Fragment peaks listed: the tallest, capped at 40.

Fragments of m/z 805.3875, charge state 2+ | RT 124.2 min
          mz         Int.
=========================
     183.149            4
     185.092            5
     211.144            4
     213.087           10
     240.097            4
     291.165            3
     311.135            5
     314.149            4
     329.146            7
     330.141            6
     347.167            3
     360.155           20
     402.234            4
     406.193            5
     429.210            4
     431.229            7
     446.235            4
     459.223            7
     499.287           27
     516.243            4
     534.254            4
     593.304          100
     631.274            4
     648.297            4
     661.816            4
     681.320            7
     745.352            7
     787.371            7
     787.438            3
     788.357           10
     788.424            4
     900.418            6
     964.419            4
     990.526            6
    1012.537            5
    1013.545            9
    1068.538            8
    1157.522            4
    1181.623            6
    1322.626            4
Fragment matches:
402.234  y4
499.287  y5
661.816  y12^2
964.419  b9
1322.626  y12
Ranking:
1. SSLPSFTDEFPPASK | 90%
PTMs: none; Formula: C73H108N16O25; Theoretical neutral mass: 1608.7672 Da; Explained intensity: 13%; Bond coverage: 4 of 14; Protein: o-succinylbenzoate synthase (menC, Q8KBE1); Position in protein: 113-127; Taxon: Chlorobaculum tepidum; Precursor neutral mass: 1608.760 Da; Order not fixed by the main ion series: S1-L3, P4-E9, P12-K15

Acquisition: Source species: Chlorobaculum tepidum TLS. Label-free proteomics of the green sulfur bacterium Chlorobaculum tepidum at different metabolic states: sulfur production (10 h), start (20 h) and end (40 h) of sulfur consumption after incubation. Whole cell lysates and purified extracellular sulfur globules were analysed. Recorded for this sample: material: whole cell lysate; time: 20 hours post incubation. enzyme=trypsin. For these spectra the fragmentation method was HCD.